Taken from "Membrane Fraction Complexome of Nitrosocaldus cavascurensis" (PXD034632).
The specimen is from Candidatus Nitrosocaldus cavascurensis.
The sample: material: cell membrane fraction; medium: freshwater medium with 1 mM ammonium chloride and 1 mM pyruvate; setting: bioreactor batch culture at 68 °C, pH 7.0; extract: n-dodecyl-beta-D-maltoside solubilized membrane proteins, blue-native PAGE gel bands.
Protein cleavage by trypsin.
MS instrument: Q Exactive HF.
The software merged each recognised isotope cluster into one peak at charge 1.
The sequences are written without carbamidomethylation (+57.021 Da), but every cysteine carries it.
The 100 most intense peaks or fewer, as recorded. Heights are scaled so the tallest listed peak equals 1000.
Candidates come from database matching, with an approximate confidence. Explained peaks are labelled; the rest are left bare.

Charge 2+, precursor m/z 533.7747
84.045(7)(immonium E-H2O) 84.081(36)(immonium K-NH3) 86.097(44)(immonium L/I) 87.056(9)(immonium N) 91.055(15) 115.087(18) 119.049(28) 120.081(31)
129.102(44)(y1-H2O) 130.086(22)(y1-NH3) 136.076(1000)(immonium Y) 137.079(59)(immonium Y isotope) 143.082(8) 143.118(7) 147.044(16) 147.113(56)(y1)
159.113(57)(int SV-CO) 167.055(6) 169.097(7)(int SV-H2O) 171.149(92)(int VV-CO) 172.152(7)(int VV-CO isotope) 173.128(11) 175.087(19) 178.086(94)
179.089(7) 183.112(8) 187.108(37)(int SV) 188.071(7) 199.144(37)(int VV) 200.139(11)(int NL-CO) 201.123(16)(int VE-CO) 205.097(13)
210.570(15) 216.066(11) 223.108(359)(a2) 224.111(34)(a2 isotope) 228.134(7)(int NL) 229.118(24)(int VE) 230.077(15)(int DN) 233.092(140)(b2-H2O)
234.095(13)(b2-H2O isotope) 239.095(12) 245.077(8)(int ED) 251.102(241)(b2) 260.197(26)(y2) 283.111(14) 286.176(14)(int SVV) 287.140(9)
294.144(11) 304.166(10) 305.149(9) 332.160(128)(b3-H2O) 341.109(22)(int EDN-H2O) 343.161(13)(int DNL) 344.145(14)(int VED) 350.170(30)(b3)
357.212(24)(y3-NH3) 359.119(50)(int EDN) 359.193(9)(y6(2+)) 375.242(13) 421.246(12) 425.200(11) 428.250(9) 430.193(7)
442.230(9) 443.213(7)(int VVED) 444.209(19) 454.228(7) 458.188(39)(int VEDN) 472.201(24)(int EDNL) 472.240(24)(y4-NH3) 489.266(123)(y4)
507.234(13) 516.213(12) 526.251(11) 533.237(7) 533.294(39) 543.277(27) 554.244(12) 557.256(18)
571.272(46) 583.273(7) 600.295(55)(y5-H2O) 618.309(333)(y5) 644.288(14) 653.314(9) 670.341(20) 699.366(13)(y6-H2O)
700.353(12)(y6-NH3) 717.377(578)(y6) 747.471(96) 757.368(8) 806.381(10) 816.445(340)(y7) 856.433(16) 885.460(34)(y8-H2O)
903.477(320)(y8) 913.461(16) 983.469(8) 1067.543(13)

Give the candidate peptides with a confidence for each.
YSVVEDNLK
P(correct): 0.99
Runners-up: n/a

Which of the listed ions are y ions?
y1, y2, y4, y5, y6, y7 and y8.

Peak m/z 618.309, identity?
Assignment for m/z 618.309: y5, i.e. the last 5 residues (EDNLK), charge 1+.

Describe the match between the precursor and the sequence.
Calc. m/z 533.7744, error +0.6 ppm.